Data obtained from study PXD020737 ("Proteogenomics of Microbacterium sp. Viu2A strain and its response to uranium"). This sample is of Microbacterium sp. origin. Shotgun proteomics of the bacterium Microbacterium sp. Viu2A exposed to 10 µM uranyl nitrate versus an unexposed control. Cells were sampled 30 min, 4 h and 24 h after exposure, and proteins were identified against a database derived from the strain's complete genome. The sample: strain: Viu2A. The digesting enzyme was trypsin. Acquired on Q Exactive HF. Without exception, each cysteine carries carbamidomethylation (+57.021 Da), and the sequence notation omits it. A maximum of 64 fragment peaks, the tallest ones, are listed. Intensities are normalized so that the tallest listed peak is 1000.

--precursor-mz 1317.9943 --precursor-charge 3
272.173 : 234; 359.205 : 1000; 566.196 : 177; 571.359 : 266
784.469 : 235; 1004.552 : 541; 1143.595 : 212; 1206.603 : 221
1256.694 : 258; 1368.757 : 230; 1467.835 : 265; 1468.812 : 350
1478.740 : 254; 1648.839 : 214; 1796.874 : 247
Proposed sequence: AILEERFPDAILVSDEDGSVFGLNSASDGYNVVISPR
Confidence: 90%
Close rivals: -
Elemental formula: C174H271N45O60; Matched intensity: 74%; Bond coverage: 10 of 36; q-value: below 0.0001
Ion assignments: 272.173 -> y2, 359.205 -> y3, 571.359 -> y5, 784.469 -> y7, 1004.552 -> y9, 1206.603 -> y11, 1478.740 -> y14, 1648.839 -> y16, 1368.757 -> b12, 1467.835 -> b13